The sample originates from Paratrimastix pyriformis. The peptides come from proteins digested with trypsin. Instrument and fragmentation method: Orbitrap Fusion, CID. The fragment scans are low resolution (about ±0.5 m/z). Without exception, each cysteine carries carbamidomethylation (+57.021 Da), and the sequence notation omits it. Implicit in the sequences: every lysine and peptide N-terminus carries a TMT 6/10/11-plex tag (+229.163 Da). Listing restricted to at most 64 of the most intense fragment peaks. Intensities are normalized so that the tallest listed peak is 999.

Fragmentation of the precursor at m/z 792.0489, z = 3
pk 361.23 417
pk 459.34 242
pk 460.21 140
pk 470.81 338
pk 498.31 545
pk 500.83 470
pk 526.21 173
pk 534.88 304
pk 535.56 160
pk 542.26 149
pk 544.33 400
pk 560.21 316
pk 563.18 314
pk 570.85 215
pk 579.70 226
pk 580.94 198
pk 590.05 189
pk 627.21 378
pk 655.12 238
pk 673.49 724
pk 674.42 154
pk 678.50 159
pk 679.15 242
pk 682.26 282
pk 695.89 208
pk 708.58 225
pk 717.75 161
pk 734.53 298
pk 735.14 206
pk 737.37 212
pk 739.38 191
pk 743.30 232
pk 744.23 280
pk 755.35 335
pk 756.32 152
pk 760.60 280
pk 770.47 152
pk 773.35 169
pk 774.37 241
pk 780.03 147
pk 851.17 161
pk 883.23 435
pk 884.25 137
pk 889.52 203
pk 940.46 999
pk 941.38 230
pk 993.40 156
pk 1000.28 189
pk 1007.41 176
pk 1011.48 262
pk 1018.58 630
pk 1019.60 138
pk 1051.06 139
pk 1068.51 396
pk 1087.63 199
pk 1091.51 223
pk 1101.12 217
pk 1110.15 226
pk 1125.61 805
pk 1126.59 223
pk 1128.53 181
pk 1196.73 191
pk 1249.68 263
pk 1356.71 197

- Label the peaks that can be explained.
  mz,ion
361.23,y3
459.34,b3
470.81,y9^2
498.31,y4
534.88,y11^2
542.26,b4-H2O
560.21,b4
563.18,y12^2
627.21,y5
673.49,b5
674.42,b5 M+1
679.15,y14^2
682.26,b12^2
717.75,b13^2
737.37,y6-H2O or b14-H2O^2
743.30,y15^2
755.35,y6
756.32,y6 M+1
770.47,b6-H2O
883.23,y8
884.25,y8 M+1
889.52,b7
940.46,y9
941.38,y9 M+1
1007.41,b19^2
1011.48,y10
1018.58,b8
1019.60,b8 M+1
1051.06,b20^2
1068.51,y11
1091.51,b21-H2O^2
1125.61,y12
1126.59,y12 M+1
1196.73,y13
1249.68,b10
1356.71,y14

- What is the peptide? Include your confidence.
  1) SAATLDTECAGGAGGAQEHSVR, 99%